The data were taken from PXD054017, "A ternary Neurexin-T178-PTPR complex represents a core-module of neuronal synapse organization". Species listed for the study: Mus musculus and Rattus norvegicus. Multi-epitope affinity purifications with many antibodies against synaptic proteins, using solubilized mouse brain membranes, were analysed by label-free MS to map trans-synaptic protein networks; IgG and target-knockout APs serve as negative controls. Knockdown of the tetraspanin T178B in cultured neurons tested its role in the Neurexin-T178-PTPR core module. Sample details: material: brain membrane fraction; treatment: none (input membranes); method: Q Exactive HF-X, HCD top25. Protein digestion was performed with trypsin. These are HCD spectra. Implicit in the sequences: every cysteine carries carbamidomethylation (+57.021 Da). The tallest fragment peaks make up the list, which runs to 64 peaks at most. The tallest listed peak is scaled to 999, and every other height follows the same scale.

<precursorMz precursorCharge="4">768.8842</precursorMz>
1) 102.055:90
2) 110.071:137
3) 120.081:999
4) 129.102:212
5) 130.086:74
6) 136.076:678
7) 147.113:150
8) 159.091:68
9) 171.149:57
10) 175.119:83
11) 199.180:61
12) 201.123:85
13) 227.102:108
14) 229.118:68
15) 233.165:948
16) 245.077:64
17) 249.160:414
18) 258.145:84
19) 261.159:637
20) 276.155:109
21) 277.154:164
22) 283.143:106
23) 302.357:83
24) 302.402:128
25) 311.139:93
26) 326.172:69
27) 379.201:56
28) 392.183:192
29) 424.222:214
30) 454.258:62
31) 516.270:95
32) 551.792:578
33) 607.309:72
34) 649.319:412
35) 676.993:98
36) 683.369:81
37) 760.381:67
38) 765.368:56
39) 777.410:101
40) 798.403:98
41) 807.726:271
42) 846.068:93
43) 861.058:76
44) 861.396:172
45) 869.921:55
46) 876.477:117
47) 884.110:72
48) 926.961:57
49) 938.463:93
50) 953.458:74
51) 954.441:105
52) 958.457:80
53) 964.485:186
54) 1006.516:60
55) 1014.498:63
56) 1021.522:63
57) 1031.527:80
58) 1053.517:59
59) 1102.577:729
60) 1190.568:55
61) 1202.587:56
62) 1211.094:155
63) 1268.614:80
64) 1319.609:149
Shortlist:
1. LFYLDPDTQKLDFSSAEPEVKPFEEK, probability 0.90
Modified residues: none
Elemental formula: C142H210N30O46
Calculated mass: 3071.5015 Da
Precursor mass error: +2.0 ppm
Cleavages seen: 10 of 25
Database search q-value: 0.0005
Peaks accounted for:
- y1+, 147.113
- y2+, 276.155
- y5+, 649.319
- y6+, 777.410
- y7+, 876.477
- y9+, 1102.577
- y9++, 551.792
- y21++, 1211.094
- y21+++, 807.726
- y22++, 1268.614
- y22+++, 846.068
- b2+, 261.159
- b3+, 424.222
- y1-H2O+, 129.102
- y1-NH3+, 130.086
- y2-H2O+, 258.145
- y6-NH3+, 760.381
- y10-H2O++, 607.309
- y15-NH3++, 861.396
- y21-NH3++, 1202.587
- a2+, 233.165
- internal-LD-CO, 201.123
- internal-EP, 227.102
- internal-LD, 229.118
- internal-YL-CO, 249.160
- internal-YL, 277.154
- internal-FY-CO, 283.143
- internal-FY, 311.139
- internal-LDP, 326.172
- internal-YLD, 392.183
- internal-PDTQKL, 683.369
- E immonium, 102.055
- F immonium, 120.081
- Y immonium, 136.076